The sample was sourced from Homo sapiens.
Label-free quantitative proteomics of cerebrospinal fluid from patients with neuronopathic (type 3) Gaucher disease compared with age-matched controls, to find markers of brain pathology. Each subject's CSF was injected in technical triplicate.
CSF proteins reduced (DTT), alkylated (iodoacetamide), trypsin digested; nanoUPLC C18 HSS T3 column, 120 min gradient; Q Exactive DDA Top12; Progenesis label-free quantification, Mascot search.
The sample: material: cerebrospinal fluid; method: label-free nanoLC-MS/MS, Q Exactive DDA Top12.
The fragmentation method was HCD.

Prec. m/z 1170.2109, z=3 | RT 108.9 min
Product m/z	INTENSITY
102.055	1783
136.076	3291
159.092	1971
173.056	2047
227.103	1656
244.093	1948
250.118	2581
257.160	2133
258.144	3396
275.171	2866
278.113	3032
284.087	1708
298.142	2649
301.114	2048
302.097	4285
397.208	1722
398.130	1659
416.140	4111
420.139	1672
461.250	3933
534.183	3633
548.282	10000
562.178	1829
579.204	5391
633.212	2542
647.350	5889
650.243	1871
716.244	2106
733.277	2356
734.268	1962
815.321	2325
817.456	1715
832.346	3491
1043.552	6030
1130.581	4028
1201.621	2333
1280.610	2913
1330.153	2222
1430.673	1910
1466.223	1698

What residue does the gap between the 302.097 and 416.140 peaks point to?
Gap 114.043: asparagine (N), residue mass 114.043.

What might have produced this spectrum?
DGENYATVVGYSAFLHC(+57.02)EFFASPEAVVSWQK
Est. probability: 99%

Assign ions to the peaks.
* 275.17 = y2
* 461.25 = y3
* 548.28 = y4
* 647.35 = y5
* 817.46 = y7
* 1043.55 = y9
* 1130.58 = y10
* 1201.62 = y11
* 1280.61 = y22^2
* 173.06 = b2
* 302.10 = b3
* 416.14 = b4
* 579.20 = b5
* 650.24 = b6
* 257.16 = y2-H2O
* 258.14 = y2-NH3
* 284.09 = b3-H2O
* 398.13 = b4-H2O
* 562.18 = b5-NH3
* 633.21 = b6-NH3
* 733.28 = b7-H2O
* 734.27 = b7-NH3
* 832.35 = b8-H2O
* 227.10 = PE internal
* 244.09 = EN internal
* 250.12 = NY-CO internal
* 278.11 = NY internal
* 298.14 = PEA internal
* 301.11 = GEN internal
* 397.21 = PEAV internal
* 102.06 = imm(E)
* 136.08 = imm(Y)
* 159.09 = imm(W)

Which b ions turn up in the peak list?
b2, b3, b4, b5 and b6.

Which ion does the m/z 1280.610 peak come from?
What appears at m/z 1280.610 is y22^2, namely the last 22 residues (GYSAFLHCEFFASPEAVVSWQK), charge 2+.

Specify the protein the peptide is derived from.
Neural cell adhesion molecule L1-like protein (CHL1, O00533), residues 429 to 459.